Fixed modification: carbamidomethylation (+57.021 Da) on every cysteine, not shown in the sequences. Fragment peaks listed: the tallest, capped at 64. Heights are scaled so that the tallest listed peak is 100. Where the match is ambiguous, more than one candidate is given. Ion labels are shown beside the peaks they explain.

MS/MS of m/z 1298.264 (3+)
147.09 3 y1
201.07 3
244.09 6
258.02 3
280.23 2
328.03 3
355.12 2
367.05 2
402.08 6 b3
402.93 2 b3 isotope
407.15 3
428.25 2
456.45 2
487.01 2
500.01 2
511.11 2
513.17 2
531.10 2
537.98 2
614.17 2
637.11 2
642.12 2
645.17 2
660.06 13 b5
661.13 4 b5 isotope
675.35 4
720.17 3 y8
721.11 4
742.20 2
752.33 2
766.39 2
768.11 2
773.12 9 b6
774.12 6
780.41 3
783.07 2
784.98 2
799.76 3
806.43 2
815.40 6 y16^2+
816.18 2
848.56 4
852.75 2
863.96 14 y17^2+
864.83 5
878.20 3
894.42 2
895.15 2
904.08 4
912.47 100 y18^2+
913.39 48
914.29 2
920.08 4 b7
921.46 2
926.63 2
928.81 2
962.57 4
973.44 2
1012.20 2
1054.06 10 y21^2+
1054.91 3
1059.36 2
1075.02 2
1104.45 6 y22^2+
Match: [Acetyl]-MDIEELFDCFDEVTPSVPPPALNQEEKPSGSSASK - probable
PTMs: acetylation on the N-terminus
Molecular formula: C168H258N40O62S2
Monoisotopic mass: 3891.7707 Da
Bonds covered: 11 of 34
Protein match: RNA helicase (Mtr4, Q9Y134)
Taxon: Drosophila melanogaster
Stretches of unproven order: M1-I3, D8-V13, P15-V17, P20-K27, P28-S34

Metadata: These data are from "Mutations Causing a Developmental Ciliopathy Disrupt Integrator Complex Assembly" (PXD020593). Species in the dataset: Drosophila melanogaster and Homo sapiens. Sample conditions: strain: S2. The peptides result from digestion with trypsin. Spectra from Orbitrap Fusion. Expect fragment mass errors of up to 0.5 m/z.